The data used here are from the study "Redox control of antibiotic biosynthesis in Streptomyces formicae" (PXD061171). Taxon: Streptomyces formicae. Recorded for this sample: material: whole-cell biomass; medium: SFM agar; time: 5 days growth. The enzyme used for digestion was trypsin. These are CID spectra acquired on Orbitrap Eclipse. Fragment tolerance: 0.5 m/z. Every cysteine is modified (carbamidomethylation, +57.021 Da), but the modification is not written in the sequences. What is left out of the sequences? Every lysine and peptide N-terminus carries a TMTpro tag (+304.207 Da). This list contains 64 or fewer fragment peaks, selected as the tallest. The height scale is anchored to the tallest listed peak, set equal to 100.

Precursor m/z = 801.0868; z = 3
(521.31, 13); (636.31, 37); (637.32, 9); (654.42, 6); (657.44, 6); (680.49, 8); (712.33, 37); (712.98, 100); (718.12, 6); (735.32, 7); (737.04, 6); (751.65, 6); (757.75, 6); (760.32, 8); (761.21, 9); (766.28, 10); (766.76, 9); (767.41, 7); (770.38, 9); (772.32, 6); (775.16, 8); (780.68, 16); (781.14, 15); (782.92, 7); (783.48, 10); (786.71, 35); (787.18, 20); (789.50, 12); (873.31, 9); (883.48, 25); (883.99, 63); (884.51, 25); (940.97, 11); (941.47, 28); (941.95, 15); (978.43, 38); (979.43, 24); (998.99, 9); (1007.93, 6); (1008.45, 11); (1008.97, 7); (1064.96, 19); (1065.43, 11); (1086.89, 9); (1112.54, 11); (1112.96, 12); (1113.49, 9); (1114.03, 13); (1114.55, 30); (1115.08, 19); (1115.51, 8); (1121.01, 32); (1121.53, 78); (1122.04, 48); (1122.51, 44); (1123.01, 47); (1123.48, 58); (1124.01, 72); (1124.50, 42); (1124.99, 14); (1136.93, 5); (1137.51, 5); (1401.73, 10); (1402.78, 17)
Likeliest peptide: no confident match
Measured neutral mass: 2400.239 Da